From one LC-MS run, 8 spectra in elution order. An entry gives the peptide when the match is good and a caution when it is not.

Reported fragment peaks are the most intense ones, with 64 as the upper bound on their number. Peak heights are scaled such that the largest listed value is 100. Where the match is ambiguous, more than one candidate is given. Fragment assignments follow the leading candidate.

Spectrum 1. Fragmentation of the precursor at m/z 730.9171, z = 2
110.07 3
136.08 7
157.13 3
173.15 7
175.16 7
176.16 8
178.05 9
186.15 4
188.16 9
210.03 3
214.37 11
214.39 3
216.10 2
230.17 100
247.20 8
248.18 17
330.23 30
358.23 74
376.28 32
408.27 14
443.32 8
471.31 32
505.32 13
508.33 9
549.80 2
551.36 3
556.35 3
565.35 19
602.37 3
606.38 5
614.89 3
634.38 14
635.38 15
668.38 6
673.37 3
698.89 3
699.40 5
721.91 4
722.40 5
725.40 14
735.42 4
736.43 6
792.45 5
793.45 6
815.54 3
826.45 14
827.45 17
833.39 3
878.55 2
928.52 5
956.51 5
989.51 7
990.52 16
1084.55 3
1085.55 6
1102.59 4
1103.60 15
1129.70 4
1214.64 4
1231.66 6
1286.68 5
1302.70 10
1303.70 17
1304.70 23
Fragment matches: 136.08 [immonium Y], 230.17 [cleaved tag], 330.23 [a1], 358.23 [b1], 376.28 [y1], 443.32 [a2], 471.31 [b2], 505.32 [y2], 606.38 [a3], 634.38 [b3], 635.38 [b3 M+1], 668.38 [y3], 721.91 [prec-NH3++], 722.40 [prec-NH3++ M+1], 725.40 [y4], 735.42 [b4], 736.43 [b4 M+1], 792.45 [b5], 793.45 [b5 M+1], 826.45 [y5], 827.45 [y5 M+1], 989.51 [y6], 990.52 [y6 M+1], 1084.55 [b7], 1085.55 [b7 M+1], 1102.59 [y7], 1103.60 [y7 M+1]
Possible identities:
  (tmt)-QLYTGYEK(tmt) picked at isotope +1 (0.99)
Elemental formula: C62[13C]8H108N12[15N]2O19

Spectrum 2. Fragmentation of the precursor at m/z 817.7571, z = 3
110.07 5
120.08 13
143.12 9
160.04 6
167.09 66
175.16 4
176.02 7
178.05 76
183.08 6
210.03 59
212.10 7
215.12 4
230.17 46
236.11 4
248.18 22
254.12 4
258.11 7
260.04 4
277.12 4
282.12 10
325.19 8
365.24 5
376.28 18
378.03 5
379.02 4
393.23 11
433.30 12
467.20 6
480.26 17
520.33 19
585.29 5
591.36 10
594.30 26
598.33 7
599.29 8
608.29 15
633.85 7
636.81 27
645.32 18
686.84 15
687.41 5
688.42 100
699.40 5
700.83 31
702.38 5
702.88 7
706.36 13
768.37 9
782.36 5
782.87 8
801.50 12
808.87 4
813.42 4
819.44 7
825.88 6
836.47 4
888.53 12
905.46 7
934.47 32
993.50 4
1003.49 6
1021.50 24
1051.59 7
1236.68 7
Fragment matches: 110.07 [immonium H], 230.17 [cleaved tag], 254.12 [internal SH(cam)-CO], 282.12 [internal SH(cam)], 365.24 [a1], 376.28 [y1], 393.23 [b1], 433.30 [y2], 467.20 [internal SH(cam)GQ], 480.26 [b2], 520.33 [y3], 591.36 [y4], 599.29 [b8-H2O++], 608.29 [b8++], 636.81 [b9++], 688.42 [y5], 700.83 [b10++], 706.36 [b4], 782.36 [b11++], 782.87 [b11++ M+1], 801.50 [y6], 819.44 [b5], 825.88 [b12++], 888.53 [y7], 934.47 [b6], 993.50 [a7], 1003.49 [b7-H2O], 1021.50 [b7], 1051.59 [y8], 1236.68 [y10]
Possible identities:
  (tmt)-YSPELDSH(cam)GQYSLPASGK(tmt) (0.75)

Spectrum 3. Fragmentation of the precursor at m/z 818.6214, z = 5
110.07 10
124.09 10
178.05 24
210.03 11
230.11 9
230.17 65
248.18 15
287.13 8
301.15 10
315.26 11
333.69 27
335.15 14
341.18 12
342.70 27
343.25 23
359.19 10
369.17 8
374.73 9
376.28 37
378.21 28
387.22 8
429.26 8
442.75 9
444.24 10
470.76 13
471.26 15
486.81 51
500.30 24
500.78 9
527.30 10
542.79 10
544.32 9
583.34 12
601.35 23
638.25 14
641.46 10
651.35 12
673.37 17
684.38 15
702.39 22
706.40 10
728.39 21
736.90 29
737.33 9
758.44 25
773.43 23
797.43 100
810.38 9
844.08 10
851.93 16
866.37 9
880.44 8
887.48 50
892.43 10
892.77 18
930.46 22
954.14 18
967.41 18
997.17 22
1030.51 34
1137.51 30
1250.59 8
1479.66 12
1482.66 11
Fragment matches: 230.11 [internal GAT], 230.17 [cleaved tag], 287.13 [internal TAN], 301.15 [internal TQA], 376.28 [y1], 429.26 [b3], 486.81 [y6++], 500.30 [b4], 544.32 [y7++], 583.34 [b5-H2O], 601.35 [b5], 684.38 [b6-H2O], 702.39 [b6], 728.39 [y11-NH3++], 736.90 [y11++], 773.43 [b7], 851.93 [y13++], 887.48 [b8], 892.77 [y22+++], 930.46 [y23+++], 954.14 [y24+++], 1030.51 [y26+++]
Possible identities:
  (tmt)-AAGATTANITQAIEQMRGGESVN(deam)DQGAEDQRQALK(tmt) (0.45)
  (tmt)-AAGATTANITQAIEQMRGGESVNDQGAEDQRQALK(tmt) picked at isotope +1 (0.35)

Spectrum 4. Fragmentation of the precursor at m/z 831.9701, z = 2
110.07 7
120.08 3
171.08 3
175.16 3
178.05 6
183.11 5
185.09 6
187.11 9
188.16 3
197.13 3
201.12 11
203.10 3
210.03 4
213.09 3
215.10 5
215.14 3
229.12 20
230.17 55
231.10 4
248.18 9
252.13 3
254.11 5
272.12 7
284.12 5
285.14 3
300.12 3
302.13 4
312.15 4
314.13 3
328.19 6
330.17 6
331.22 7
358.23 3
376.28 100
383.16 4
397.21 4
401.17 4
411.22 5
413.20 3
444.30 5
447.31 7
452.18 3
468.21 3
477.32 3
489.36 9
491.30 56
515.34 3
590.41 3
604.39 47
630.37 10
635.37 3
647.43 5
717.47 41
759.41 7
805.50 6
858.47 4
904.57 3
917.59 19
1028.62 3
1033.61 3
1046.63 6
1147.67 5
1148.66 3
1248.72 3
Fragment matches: 185.09 [internal TT-H2O], 187.11 [internal VS], 201.12 [a2], 203.10 [internal TT], 213.09 [internal TE-H2O], 215.10 [internal DV], 229.12 [b2], 230.17 [cleaved tag], 231.10 [internal TE], 284.12 [internal DVS-H2O], 302.13 [internal DVS], 312.15 [internal ESL-H2O], 328.19 [b3], 330.17 [internal ESL], 376.28 [y1], 397.21 [b4-H2O], 491.30 [y2], 604.39 [y3], 717.47 [y4], 917.59 [y6], 1028.62 [y7-H2O], 1046.63 [y7], 1147.67 [y8], 1248.72 [y9]
Possible identities:
  LDVSTTESLLIDK(tmt) (0.99)
Elemental formula: C70[13C]4H128N15[15N]O26
Mass error: -2.0 ppm

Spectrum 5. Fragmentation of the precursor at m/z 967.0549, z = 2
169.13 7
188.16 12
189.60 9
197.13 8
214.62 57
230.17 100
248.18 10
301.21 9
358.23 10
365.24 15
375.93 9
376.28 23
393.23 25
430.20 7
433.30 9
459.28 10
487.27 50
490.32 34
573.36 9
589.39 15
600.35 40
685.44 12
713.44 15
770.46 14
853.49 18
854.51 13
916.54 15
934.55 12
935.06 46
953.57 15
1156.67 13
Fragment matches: 230.17 [cleaved tag], 301.21 [b1], 358.23 [b2], 376.28 [y1], 433.30 [y2], 459.28 [a3], 487.27 [b3], 490.32 [y3], 589.39 [y4], 600.35 [b4], 685.44 [a5], 713.44 [b5], 770.46 [b6], 853.49 [b7-CH4SO], 916.54 [y7], 934.55 [prec-CH4SO++], 935.06 [prec-CH4SO++ M+1]
Possible identities:
  (tmt)-AGELIGM(ox)VAQQVGGK(tmt) picked at isotope +1 (0.99)
Elemental formula: C78[13C]8H148N20[15N]2O25S

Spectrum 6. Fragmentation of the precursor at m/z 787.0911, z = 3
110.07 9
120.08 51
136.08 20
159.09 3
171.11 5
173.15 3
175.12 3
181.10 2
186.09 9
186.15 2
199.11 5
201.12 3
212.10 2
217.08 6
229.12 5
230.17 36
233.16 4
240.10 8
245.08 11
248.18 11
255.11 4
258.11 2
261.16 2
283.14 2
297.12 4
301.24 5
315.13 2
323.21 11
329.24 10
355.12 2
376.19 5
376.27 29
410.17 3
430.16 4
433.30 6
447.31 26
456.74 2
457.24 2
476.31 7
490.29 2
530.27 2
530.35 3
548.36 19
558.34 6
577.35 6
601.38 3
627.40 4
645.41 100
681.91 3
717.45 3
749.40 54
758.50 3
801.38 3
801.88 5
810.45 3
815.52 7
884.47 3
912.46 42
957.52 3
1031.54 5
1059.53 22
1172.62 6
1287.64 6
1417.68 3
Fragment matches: 120.08 [immonium F], 136.08 [immonium Y], 171.11 [internal GL], 181.10 [internal PT-H2O], 186.09 [internal QG], 199.11 [internal PT], 201.12 [internal LD-CO], 217.08 [internal DE-CO], 229.12 [internal LD], 230.17 [cleaved tag], 233.16 [internal FL-CO], 240.10 [internal EQ-H2O], 245.08 [internal DE], 258.11 [internal EQ], 261.16 [internal FL], 297.12 [internal EQG-H2O], 301.24 [a1], 315.13 [internal EQG], 323.21 [y4++], 329.24 [b1], 376.19 [internal FLD], 376.27 [y1], 430.16 [internal DEQG], 447.31 [y2], 476.31 [b2], 530.35 [y3-H2O], 548.36 [y3], 577.35 [b3], 627.40 [y4-H2O], 645.41 [y4], 749.40 [b5], 758.50 [y5], 815.52 [y6], 884.47 [a6], 912.46 [b6], 1031.54 [a7], 1059.53 [b7], 1172.62 [b8], 1287.64 [b9]
Possible identities:
  (tmt)-VFTGDYFLDEQGLPTAK(tmt) (0.99)
Elemental formula: C104[13C]8H169N21[15N]2O32
Mass error: +0.1 ppm

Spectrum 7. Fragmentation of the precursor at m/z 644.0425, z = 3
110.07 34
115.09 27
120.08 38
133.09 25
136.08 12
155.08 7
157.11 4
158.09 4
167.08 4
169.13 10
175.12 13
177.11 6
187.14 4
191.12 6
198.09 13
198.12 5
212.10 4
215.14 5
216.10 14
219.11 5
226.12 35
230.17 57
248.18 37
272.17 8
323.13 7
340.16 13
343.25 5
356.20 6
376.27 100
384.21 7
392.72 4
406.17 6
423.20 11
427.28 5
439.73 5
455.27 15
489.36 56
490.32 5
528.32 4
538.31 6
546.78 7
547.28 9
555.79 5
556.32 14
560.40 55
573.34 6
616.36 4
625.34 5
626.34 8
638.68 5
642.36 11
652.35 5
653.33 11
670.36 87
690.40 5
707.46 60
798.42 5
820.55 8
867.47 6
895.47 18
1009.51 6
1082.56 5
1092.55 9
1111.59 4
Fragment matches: 120.08 [immonium F], 187.14 [internal TL-CO], 191.12 [internal FA-CO], 198.09 [internal TN-H2O], 198.12 [internal PQ-CO], 212.10 [internal NP], 215.14 [internal TL], 216.10 [internal TN], 219.11 [internal FA], 226.12 [internal PQ], 230.17 [cleaved tag], 340.16 [internal NPQ], 356.20 [b3], 376.27 [y1], 384.21 [b7++], 427.28 [a4], 439.73 [b8-NH3++], 455.27 [b4], 489.36 [y2], 528.32 [a5], 538.31 [b5-H2O], 546.78 [b10-H2O++], 547.28 [b10-H2O++ M+1], 555.79 [b10++], 556.32 [b5], 560.40 [y3], 573.34 [y8-H2O++], 642.36 [a6], 652.35 [b6-H2O], 653.33 [b6-NH3], 670.36 [b6], 707.46 [y4], 820.55 [y5], 867.47 [a8], 895.47 [b8], 1009.51 [b9], 1092.55 [b10-H2O]
Possible identities:
  RQAVTNPQNTLFAIK(tmt) (0.99)
Elemental formula: C83[13C]4H145N24[15N]O24
Mass error: +3.0 ppm

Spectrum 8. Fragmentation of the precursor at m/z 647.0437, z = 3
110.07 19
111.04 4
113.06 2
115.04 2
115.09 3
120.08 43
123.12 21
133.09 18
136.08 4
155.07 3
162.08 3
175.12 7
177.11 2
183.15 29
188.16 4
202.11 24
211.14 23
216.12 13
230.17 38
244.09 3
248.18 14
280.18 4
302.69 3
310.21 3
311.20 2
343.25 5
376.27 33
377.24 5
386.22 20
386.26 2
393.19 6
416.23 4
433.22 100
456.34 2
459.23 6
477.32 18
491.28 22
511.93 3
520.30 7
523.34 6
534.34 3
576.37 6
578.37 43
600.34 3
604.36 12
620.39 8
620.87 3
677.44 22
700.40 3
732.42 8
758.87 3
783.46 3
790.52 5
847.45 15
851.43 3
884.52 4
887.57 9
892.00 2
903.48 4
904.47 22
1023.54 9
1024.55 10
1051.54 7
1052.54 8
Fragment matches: 120.08 [immonium F], 230.17 [cleaved tag], 310.21 [internal PLV], 376.27 [y1], 377.24 [b1], 477.32 [y2], 491.28 [b2], 576.37 [a3], 578.37 [y3], 604.36 [b3], 677.44 [y4], 732.42 [b4], 790.52 [y5], 847.45 [b5], 887.57 [y6], 904.47 [b6], 1023.54 [a7], 1024.55 [a7 M+1], 1051.54 [b7], 1052.54 [b7 M+1]
Possible identities:
  (tmt)-FNLQDGFPLVTTK(tmt) picked at isotope +1 (0.99)
Elemental formula: C85[13C]8H146N18[15N]2O24

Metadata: For digestion, trypsin was used.